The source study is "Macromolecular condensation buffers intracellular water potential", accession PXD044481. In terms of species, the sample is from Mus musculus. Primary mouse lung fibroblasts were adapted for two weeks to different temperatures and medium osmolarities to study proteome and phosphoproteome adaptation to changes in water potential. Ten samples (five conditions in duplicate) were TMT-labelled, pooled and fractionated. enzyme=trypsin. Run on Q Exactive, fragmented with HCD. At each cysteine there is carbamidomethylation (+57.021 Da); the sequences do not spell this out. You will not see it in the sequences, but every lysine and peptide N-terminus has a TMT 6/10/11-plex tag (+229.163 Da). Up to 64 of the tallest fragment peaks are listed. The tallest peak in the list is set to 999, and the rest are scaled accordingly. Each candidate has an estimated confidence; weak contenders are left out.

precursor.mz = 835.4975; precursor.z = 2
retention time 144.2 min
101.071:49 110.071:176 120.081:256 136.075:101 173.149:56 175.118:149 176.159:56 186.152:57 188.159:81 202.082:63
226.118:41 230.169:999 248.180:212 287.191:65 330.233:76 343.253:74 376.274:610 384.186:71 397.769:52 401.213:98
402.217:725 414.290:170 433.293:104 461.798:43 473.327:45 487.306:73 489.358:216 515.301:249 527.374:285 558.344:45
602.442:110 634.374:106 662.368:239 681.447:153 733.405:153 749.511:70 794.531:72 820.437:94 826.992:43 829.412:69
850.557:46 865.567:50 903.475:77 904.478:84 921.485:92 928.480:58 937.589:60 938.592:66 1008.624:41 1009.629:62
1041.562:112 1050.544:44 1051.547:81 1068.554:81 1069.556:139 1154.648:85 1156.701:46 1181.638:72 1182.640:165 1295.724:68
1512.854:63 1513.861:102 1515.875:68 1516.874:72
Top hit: GDLFASTFLIK
Confidence: 99%
Molecular formula: C74[13C]8H130N14[15N]2O20; Monoisotopic mass: 1668.9856 Da; Precursor mass error: -3.1 ppm; Share of listed intensity explained: 56%; Cleavages seen: 10 of 10; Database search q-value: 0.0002; Source protein: Rabankyrin-5 (Ankfy1, Q810B6); Taxon: Mus musculus; Neutral mass: 1668.980 Da
Marked peaks:
imm(F): 120.081
tag ion: 230.169
b_1: 287.191
y_1: 376.274
b_2: 402.217
a_3: 487.306
y_2: 489.358
b_3: 515.301
y_3: 602.442
a_4: 634.374
b_4: 662.368
b_5: 733.405
y_4: 749.511
b_6: 820.437
y_5: 850.557
b_7-H2O: 903.475
b_7-H2O 13C: 904.478
b_7: 921.485
y_6: 937.589
y_6 13C: 938.592
y_7: 1008.624
b_8-H2O: 1050.544
b_8: 1068.554
b_9: 1181.638
Likely interfering peptide: IAIPGLAGAGNSVLLVSNLNPER [z=3] - y_1 175.118, y_3 401.213, b_2 414.290, b_3 527.374, b_5 681.447, b_6 794.531, y_7 829.412, b_7 865.567, y_8 928.480, y_9 1041.562, y_10 1154.648